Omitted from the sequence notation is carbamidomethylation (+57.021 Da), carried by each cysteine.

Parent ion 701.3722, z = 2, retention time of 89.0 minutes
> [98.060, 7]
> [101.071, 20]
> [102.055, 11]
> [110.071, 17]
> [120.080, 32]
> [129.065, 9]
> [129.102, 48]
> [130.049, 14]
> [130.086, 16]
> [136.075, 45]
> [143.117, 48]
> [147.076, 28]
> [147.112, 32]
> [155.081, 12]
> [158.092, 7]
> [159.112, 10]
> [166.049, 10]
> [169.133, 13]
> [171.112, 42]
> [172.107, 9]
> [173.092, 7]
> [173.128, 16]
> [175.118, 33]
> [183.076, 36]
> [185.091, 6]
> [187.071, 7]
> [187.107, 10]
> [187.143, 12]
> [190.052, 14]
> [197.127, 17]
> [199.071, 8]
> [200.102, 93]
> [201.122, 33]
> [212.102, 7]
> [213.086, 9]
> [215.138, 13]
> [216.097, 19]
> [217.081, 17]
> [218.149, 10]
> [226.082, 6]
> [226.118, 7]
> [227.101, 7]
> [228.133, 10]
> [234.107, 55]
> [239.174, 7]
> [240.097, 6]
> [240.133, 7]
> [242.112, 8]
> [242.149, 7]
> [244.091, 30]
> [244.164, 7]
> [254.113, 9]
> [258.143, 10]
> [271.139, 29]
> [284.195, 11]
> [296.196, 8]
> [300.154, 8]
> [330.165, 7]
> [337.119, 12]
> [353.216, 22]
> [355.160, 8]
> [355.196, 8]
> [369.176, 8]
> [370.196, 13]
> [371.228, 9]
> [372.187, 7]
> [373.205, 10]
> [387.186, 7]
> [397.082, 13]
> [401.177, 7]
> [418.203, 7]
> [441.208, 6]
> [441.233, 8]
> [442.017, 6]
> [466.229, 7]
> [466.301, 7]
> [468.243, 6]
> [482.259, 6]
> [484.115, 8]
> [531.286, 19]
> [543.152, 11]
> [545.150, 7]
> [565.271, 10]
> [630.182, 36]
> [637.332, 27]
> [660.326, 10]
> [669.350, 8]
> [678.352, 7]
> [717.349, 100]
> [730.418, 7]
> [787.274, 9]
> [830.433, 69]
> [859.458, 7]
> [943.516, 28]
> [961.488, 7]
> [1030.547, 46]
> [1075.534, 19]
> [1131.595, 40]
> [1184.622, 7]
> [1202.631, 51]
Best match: AQATSLLGELNER (99%)
Calculated mass: 1400.7260 Da
Bonds covered: 10 of 12
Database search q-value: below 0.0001
Organism: Sparus aurata
Measured neutral mass: 1400.730 Da
Order taken from the database: A1-Q2, N11-E12
Identified fragments:
imm(Q) 101.071
imm(E) 102.055
y1-NH3 158.092
a2 172.107
y1 175.118
b2-NH3 183.076
b2 200.102
b3-NH3 254.113
b3 271.139
internal-LLG 284.195
internal-LGE 300.154
b4-NH3 355.160
internal-SLLG 371.228
b4 372.187
internal-ATSL 373.205
y3-NH3 401.177
y3 418.203
b5-H2O 441.208
y4 531.286
y5 660.326
y6 717.349
y7 830.433
y8 943.516
y9 1030.547
y10 1131.595
y11-H2O 1184.622
y11 1202.631

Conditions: The biological source of the sample is Sparus aurata. Recorded for this sample: material: skin mucus; treatment: hypoxia. The proteins had been digested by trypsin. Spectrometer: Q Exactive.